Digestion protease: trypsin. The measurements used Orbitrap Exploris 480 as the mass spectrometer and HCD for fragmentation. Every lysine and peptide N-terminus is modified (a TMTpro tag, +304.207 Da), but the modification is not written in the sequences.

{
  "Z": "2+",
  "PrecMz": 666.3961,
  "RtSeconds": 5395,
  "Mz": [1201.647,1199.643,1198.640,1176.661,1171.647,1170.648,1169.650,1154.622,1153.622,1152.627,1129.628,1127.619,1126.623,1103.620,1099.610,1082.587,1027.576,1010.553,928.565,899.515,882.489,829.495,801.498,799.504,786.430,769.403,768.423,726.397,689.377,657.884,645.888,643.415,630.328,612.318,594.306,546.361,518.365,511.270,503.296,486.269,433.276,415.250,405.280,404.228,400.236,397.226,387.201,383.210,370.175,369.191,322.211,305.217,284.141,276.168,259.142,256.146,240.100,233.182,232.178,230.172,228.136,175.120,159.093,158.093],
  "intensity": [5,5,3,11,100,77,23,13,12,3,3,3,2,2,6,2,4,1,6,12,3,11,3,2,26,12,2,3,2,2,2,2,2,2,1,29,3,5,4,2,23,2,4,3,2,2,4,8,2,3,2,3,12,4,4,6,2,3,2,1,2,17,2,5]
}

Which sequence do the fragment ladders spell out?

The neutral mass is 1330.778 Da for the 2+ precursor at m/z 666.3961.

Series: y; read from: C-terminus; start: water plus a proton (19.018):
y1 175.120: +156.102 = R
y2 276.168: +101.048 = T
y3 404.228: +128.060 = Q
y4 503.296: +99.068 = V
y5 689.377: +186.081 = W
y6 786.430: +97.053 = P
y7 899.515: +113.085 = L/I
Whole peptide (MH+) minus the last y ion: 432.27 = Q with the terminal +304.21

b series, N-terminal end first, starting from the mass of a proton (1.007):
b1 433.276: +432.269 = Q with the terminal +304.21
b2 546.361: +113.085 = L/I
b3 643.415: +97.054 = P
b4 829.495: +186.080 = W
b5 928.565: +99.070 = V
Last b ion to MH+ minus water: 385.21 = an open gap

QLPWVQTR matches; calculated mass 1330.768 Da. The masses do not tell L from I, so that choice is not read from the ladders.

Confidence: 0.99
Interpreted peaks:
| m/z | ion |
|---|---|
| 175.120 | y1+ +R |
| 276.168 | y2+ +T |
| 404.228 | y3+ +Q |
| 503.296 | y4+ +V |
| 689.377 | y5+ +W |
| 786.430 | y6+ +P |
| 899.515 | y7+ +L |
| 433.276 | b1+ +Q |
| 546.361 | b2+ +L |
| 643.415 | b3+ +P |
| 829.495 | b4+ +W |
| 928.565 | b5+ +V |
| 158.093 | y1-NH3+ |
| 259.142 | y2-NH3+ |
| 387.201 | y3-NH3+ |
| 486.269 | y4-NH3+ |
| 768.423 | y6-H2O+ |
| 769.403 | y6-NH3+ |
| 882.489 | y7-NH3+ |
| 405.280 | a1+ |
| 518.365 | a2+ |
| 801.498 | a4+ |
| 657.884 | prec-NH3++ |
| 383.210 | internal-PWV |
| 397.226 | internal-LPW |
| 511.270 | internal-PWVQ |
| 612.318 | internal-PWVQT |
| 159.093 | imm W |
| 305.217 | intact tag |